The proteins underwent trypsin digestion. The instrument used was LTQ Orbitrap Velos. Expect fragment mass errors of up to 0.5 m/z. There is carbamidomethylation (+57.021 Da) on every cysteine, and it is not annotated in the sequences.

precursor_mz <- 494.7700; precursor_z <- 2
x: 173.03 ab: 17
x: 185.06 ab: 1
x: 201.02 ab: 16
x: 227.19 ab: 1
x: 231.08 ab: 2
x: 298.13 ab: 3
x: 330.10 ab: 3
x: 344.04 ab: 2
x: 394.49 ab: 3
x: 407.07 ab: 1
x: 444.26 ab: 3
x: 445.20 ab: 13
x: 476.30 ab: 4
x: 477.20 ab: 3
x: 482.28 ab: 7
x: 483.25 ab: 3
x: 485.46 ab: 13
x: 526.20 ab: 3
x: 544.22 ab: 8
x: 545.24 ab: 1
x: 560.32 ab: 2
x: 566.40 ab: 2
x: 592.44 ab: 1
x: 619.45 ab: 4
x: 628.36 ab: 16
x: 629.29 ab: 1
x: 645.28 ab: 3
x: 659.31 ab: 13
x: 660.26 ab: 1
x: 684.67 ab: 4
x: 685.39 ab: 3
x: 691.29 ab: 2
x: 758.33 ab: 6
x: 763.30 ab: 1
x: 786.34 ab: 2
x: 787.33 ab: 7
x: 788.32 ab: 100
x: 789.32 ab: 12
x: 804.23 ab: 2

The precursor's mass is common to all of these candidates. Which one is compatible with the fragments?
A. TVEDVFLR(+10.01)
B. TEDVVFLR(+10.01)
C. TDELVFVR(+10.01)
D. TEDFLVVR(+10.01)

Option A, TVEDVFLR(+10.01).

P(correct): 0.99
Assignments: {"y_1": 185.06, "y_2": 298.13, "y_3": 445.20, "y_5": 659.31, "y_6": 788.32, "y_7^2+": 444.26, "b_2": 201.02, "b_3": 330.10, "b_6": 691.29, "b_5-H2O": 526.20, "b_7-H2O": 786.34, "b_7-NH3": 787.33, "a_2": 173.03, "parent-H2O^2+": 485.46, "y_5 isotope": 660.26, "y_6 isotope": 789.32}